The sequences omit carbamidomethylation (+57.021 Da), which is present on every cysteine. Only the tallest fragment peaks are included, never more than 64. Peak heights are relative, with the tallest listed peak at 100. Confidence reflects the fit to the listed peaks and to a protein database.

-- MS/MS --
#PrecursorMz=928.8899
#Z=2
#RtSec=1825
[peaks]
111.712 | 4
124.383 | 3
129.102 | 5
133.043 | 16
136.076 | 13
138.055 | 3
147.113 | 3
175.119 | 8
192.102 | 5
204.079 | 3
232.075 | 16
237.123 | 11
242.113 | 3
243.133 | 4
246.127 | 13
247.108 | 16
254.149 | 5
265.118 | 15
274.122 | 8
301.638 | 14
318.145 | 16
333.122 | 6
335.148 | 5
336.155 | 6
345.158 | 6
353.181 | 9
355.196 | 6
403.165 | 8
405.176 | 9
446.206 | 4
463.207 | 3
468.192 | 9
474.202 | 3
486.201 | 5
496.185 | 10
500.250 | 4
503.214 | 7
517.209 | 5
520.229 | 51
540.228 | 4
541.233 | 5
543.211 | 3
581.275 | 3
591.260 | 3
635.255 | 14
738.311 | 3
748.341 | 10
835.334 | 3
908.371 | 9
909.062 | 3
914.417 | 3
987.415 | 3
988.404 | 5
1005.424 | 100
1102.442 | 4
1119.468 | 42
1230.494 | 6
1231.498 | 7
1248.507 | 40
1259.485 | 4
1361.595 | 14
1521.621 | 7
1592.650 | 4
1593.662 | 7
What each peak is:
- 175.119: y1
- 335.148: y2
- 463.207: y4
- 520.229: y5
- 635.255: y6
- 748.341: y7
- 908.371: y8
- 1005.424: y9
- 503.214: y9^2
- 1119.468: y10
- 1248.507: y11
- 1361.595: y12
- 1521.621: y13
- 1592.650: y14
- 265.118: b2
- 336.155: b3
- 496.185: b4
- 738.311: b6
- 988.404: y9-17
- 1102.442: y10-17
- 1230.494: y11-18
- 247.108: b2-18
- 318.145: b3-18
- 591.260: b5-18
- 835.334: b7-17
- 237.123: a2
- 468.192: a4
- 204.079: int. AC-28
- 232.075: int. AC
- 243.133: int. IE
- 246.127: int. CI-28
- 274.122: int. CI
- 333.122: int. TAC
- 345.158: int. ACI
- 403.165: int. CIE
- 446.206: int. TACI
- 474.202: int. ACIE
- 486.201: int. PCLN[Deamidated]
- 517.209: int. CIEN
- 133.043: imm. C(cam)
- 136.076: imm. Y
- 1231.498: y11-18 13C
- 1593.662: y14 13C
Putative peptide: YTACIENPCLN[Deamidated]GGACR
Reliability: 0.99
Not ruled out: none
Mods: deamidation on N11
Error: +0.1 ppm
Matched intensity: 85%
From protein: Hepatocyte growth factor activator (hgfac.L, A0A974DXW0)
Location: 191-206
Taxon: Xenopus laevis
Neutral mass: 1855.765 Da

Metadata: Sample species: Xenopus laevis. Conditions of this sample: material: calvaria bone (frontoparietal); time: stage NF60 (metamorphic tadpole). Enzyme used for proteolysis: trypsin. Spectra from Q Exactive HF-X, fragmentation method HCD.